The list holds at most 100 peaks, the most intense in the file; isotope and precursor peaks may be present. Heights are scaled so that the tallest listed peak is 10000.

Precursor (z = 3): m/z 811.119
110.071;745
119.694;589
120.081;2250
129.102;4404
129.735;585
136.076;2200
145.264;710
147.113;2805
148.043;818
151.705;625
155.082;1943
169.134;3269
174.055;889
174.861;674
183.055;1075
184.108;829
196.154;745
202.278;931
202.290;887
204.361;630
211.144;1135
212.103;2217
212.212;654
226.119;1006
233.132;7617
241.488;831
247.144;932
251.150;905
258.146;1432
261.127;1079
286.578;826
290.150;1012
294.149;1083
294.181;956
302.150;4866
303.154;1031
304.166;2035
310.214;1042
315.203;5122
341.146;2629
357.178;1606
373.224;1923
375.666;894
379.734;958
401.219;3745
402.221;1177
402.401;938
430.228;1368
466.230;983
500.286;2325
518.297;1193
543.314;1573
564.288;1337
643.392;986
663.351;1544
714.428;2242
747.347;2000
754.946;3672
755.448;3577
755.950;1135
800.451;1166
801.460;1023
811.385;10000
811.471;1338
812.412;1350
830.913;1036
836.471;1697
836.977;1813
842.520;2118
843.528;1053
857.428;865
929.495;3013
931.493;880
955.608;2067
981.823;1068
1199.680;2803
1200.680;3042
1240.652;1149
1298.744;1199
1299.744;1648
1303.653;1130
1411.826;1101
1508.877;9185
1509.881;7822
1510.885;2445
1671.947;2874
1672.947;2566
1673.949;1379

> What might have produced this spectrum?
{"M(ox)LPGFVVYPLVEDIKAQLNLR": 0.99}

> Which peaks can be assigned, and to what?
y5	643.392
y6 +A	714.428
y7 +K	842.520
y8 +I	955.608
y10 +ED	1199.680
y11 +V	1298.744
y12 +L	1411.826
y13 +P	1508.877
y13++	754.946
y14 +Y	1671.947
y14++	836.471
b2 +M(ox)L	261.127
b3-CH4SO	294.181
a2	233.132
internal PGF	302.150
internal GFV	304.166
internal PLV	310.214
internal PGFV	401.219
internal PGFVV	500.286
internal PGFVVY	663.351
imm F	120.081
imm Y	136.076
internal PGF isotope	303.154
internal PGFV isotope	402.221
y13++ isotope	755.448
y13++ 2nd isotope	755.950
y14++ isotope	836.977
y7 isotope	843.528
y10 isotope	1200.680
y11 isotope	1299.744
y13 isotope	1509.881
y13 2nd isotope	1510.885
y14 isotope	1672.947
y14 2nd isotope	1673.949